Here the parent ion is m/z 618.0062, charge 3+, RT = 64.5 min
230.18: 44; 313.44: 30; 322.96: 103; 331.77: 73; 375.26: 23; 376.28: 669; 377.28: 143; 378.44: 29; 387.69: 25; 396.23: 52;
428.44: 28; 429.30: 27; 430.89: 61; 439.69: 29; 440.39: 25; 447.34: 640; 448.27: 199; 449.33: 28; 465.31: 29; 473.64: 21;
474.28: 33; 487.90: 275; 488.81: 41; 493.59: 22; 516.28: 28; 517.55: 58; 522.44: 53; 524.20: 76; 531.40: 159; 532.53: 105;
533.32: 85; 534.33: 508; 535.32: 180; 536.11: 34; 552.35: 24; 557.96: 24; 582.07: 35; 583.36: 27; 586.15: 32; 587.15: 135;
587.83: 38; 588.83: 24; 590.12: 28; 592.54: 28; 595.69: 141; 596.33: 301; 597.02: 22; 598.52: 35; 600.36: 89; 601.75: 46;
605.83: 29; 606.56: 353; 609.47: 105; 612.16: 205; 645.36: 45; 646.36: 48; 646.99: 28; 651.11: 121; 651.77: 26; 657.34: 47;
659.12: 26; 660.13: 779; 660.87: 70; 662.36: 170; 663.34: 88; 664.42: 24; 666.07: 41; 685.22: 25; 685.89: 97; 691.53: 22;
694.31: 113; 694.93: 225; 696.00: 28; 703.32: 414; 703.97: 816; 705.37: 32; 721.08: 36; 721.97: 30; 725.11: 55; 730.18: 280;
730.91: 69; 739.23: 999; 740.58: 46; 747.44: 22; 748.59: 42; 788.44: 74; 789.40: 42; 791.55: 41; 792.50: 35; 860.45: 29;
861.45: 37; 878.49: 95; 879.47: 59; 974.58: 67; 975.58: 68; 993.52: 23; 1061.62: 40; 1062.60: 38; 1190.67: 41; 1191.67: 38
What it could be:
1. K(tmt)LGEMWSEQSAK(tmt) (highly likely, 90%)
2. (tmt)-KLGEMWSEQSAK(tmt) (less likely, 5%)
The site of the modification is ambiguous.
PTMs: a TMT 6/10/11-plex tag on K1 and a TMT 6/10/11-plex tag on K12 | Formula: C76[13C]8H136N18[15N]2O24S | Calculated mass: 1850.9966 Da | Mass error: +0.1 ppm | Matched intensity: 58% | Bond coverage: 8 of 11 | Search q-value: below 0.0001 | Organism: Homo sapiens
Interpreted peaks for the leading candidate: y1 = 376.28, y2 = 447.34, y3 = 534.33, y4 = 662.36, y5 = 791.55, y6 = 878.49, b4 = 657.34, b5 = 788.44, b6 = 974.58, b6++ = 487.90, b7 = 1061.62, b7++ = 531.40, b8 = 1190.67, b8++ = 595.69, b9++ = 660.13, b10++ = 703.32, b11++ = 739.23, b9-H2O++ = 651.11, b10-H2O++ = 694.31, b8-H2O++ or b8-NH3++ = 587.15, parent-H2O+++ = 612.16, y1 M+1 = 377.28, y2 M+1 = 448.27, y3 M+1 = 535.32, y4 M+1 = 663.34, b5 M+1 = 789.40, y6 M+1 = 879.47, b8 M+1 = 1191.67

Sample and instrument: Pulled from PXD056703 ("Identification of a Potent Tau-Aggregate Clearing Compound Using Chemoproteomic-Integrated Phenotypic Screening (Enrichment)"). The sample comes from Homo sapiens. Chemoproteomic target identification for a tau-aggregate clearing compound: SH-SY5Y cells were treated with photoaffinity/alkyne probe compounds with or without excess competitor compound, and probe-labelled proteins were enriched and quantified by TMT multiplexing. The study aims to find the protein targets (e.g. ER thioredoxin-domain proteins) that mediate tau aggregate clearance. Recorded for this sample: strain: SH-SY5Y; material: cell lysate; extract: streptavidin enrichment of probe-labelled proteins. The digesting enzyme was trypsin. The instrument in this experiment was Orbitrap Fusion Lumos; ions were fragmented by CID. Fragment m/z values are accurate only to about 0.5.